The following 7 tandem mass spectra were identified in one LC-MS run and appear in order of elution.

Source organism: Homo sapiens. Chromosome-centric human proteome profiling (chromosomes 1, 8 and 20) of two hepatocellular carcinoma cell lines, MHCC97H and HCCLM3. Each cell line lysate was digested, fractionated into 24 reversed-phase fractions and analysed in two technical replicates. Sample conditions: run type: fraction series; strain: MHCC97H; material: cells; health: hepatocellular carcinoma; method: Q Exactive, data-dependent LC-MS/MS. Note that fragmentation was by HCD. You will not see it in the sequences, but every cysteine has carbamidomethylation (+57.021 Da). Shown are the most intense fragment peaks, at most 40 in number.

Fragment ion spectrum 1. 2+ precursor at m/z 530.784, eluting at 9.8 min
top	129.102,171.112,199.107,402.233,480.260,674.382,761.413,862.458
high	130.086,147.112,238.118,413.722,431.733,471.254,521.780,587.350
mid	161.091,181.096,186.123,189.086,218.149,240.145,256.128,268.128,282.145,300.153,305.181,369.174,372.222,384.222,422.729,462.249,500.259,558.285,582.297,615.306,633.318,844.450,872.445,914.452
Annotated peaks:
y1 +K: 147.112
y2 +A: 218.149
y3 +S: 305.181
y4 +P: 402.233
y6 +GK: 587.350
y7 +S: 674.382
y8 +S: 761.413
y9 +T: 862.458
y9²⁺: 431.733
y10²⁺ +P: 480.260
b2 +TP: 199.107
b3 +T: 300.153
b10: 914.452
y1-H2O: 129.102
y1-NH3: 130.086
y4-H2O: 384.222
y9-H2O: 844.450
y9-H2O²⁺: 422.729
y10-H2O²⁺: 471.254
b2-H2O: 181.096
b3-H2O: 282.145
b4-H2O: 369.174
a2: 171.112
prec-H2O²⁺: 521.780
int. TS-CO: 161.091
int. GK: 186.123
int. TS: 189.086
int. PSA-H2O: 238.118
int. PSA: 256.128
int. PTSSGK: 558.285
Candidate: TPTSSGKPSAK
Est. probability: 0.99
Modified residues: none
Protein: DNA topoisomerase 2-beta (TOP2B, Q02880)
Location: 1317-1327
Residues whose order the peaks leave open: G6-K7

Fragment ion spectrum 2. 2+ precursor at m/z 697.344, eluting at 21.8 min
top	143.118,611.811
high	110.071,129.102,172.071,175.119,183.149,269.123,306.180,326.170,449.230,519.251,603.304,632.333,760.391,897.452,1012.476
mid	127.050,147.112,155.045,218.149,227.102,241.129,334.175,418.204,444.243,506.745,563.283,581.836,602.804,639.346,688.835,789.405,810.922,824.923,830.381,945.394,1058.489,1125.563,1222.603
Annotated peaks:
y1 +R: 175.119
y3 +NE: 418.204
y4 +T: 519.251
y5 +I: 632.333
y6 +Q: 760.391
y7 +H: 897.452
y7²⁺: 449.230
y8 +D: 1012.476
y8²⁺: 506.745
y9 +L: 1125.563
y9²⁺: 563.283
y10 +P: 1222.603
y10²⁺: 611.811
b2 +GN: 172.071
b3 +P: 269.123
y10-H2O²⁺: 602.804
y10-NH3²⁺: 603.304
b2-NH3: 155.045
a3: 241.129
prec-NH3²⁺: 688.835
int. PLD: 326.170
immonium H: 110.071
Candidate: GNPLDHQITNER
Est. probability: 0.99
Modified residues: none
Residues whose order the peaks leave open: G1-N2, N10-E11

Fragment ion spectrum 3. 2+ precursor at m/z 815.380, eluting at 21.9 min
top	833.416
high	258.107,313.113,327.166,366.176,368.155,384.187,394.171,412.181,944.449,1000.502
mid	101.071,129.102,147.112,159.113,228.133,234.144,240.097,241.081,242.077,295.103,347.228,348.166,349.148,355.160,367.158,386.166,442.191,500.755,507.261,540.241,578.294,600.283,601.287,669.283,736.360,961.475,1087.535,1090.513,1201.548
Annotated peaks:
y1 +K: 147.112
y2 +S: 234.144
y3 +L: 347.228
y4 +C: 507.261
y5 +A: 578.294
y7 +GT: 736.360
y8 +P: 833.416
y9 +Q: 961.475
y10 +E: 1090.513
b3 +(pyro)-QNS: 313.113
b4 +V: 412.181
b5 +Q: 540.241
b6 +E: 669.283
y1-H2O: 129.102
y9-NH3: 944.449
y11-NH3: 1201.548
b3-H2O: 295.103
b4-H2O: 394.171
a4: 384.187
int. VQ: 228.133
int. QE-H2O: 240.097
int. QE: 258.107
int. PGTA: 327.166
int. EQP: 355.160
int. QEQ-H2O: 368.155
int. QEQ: 386.166
int. PGTACL: 600.283
immonium Q: 101.071
Candidate: (pyro)-QNSVQEQPGTACLSK
Est. probability: 0.99
Modified residues: cyclisation to pyroglutamate on the N-terminus
Protein: Anillin (ANLN, Q9NQW6)
Location: 223-237
Residues whose order the peaks leave open: Q1-S3, G9-T10

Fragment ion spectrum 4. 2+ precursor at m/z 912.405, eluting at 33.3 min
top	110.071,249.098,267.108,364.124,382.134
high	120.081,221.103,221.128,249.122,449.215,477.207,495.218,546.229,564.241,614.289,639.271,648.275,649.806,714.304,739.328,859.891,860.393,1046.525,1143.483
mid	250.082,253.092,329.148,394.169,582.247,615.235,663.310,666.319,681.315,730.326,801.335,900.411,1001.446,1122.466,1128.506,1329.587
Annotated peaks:
y2 +FY: 329.148
y5 +HVT: 666.319
y10: 1143.483
y12 +SV: 1329.587
b2 +EH: 267.108
b3 +D: 382.134
b4 +L: 495.218
b5 +S: 582.247
b6 +V: 681.315
b12²⁺: 648.275
b2-H2O: 249.098
b3-H2O: 364.124
b4-H2O: 477.207
b5-H2O: 564.241
b6-H2O: 663.310
b12-H2O²⁺: 639.271
b14-H2O²⁺: 739.328
int. TF-CO: 221.128
int. TF: 249.122
int. HD: 253.092
immonium H: 110.071
immonium F: 120.081
Candidate: EHDLSVSSDSTHVTFY
Est. probability: 0.99
Modified residues: none
Protein: Oxysterol-binding protein-related protein 8 (OSBPL8, Q9BZF1)
Location: 280-295
Residues whose order the peaks leave open: E1-H2, S7-T11, V13-T14, F15-Y16

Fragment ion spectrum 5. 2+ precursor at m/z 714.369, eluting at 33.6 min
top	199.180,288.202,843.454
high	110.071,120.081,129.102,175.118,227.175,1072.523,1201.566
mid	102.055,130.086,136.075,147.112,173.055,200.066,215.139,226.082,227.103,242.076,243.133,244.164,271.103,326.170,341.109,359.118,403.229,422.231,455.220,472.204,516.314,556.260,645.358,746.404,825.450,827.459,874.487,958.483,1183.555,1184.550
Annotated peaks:
y1 +R: 175.118
y2 +L: 288.202
y3 +D: 403.229
y4 +L: 516.314
y5 +E: 645.358
y6 +T: 746.404
y7 +P: 843.454
y7²⁺: 422.231
y8 +D: 958.483
y9 +N: 1072.523
y10 +E: 1201.566
b2 +IL: 227.175
y7-H2O: 825.450
y10-H2O: 1183.555
y10-NH3: 1184.550
a2: 199.180
int. LE-CO: 215.139
int. LE: 243.133
int. END-H2O: 341.109
int. END: 359.118
int. LEND: 472.204
int. PTELD: 556.260
immonium E: 102.055
Candidate: ILENDPTELDLR
Est. probability: 0.99
Modified residues: none
Protein: E3 ubiquitin-protein ligase NEDD4 (NEDD4, P46934)
Location: 1107-1118
Residues whose order the peaks leave open: none

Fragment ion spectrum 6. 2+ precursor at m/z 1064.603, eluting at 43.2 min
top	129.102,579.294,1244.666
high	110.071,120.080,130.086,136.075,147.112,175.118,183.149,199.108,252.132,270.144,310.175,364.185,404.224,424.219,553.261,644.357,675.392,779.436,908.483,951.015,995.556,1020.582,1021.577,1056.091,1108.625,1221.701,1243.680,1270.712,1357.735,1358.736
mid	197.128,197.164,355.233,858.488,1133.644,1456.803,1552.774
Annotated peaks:
y1 +K: 147.112
y2 +Y: 310.175
y3 +N: 424.219
y4 +E: 553.261
y6 +LL: 779.436
y8 +IQ: 1020.582
y9 +L: 1133.644
y10 +H: 1270.712
y16²⁺: 951.015
b8: 858.488
b9 +H: 995.556
b10 +L: 1108.625
b11 +I: 1221.701
b12²⁺ +Q: 675.392
y1-H2O: 129.102
y1-NH3: 130.086
prec-NH3²⁺: 1056.091
int. LIQ: 355.233
immonium H: 110.071
immonium Y: 136.075
y8 iso1: 1021.577
Candidate: KVITESTVHLIQLLENYK
Est. probability: 0.99
Modified residues: none
Residues whose order the peaks leave open: K1-V2, I3-V8

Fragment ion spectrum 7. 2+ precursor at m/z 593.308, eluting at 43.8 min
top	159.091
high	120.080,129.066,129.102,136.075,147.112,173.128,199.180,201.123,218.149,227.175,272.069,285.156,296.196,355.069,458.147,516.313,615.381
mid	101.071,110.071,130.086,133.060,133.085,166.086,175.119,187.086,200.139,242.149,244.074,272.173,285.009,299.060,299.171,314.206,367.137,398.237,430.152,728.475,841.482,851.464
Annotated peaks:
y1 +K: 147.112
y2 +A: 218.149
y5 +NAL: 516.313
y6 +V: 615.381
b2 +(pyro)-QC: 272.069
b3 +W: 458.147
y1-H2O: 129.102
y1-NH3: 130.086
y2-H2O: 200.139
y2-NH3: 201.123
y3-NH3: 314.206
a2: 244.074
a3: 430.152
int. VNA: 285.156
int. NAL: 299.171
int. LVNA: 398.237
immonium Q: 101.071
immonium W: 159.091
Candidate: (pyro)-QCWLVNALAK
Est. probability: 0.99
Modified residues: cyclisation to pyroglutamate on the N-terminus
Protein: Phosphatidylinositol 4-phosphate 3-kinase C2 domain-containing subunit beta (PIK3C2B, O00750)
Location: 993-1002
Residues whose order the peaks leave open: Q1-C2, N6-L8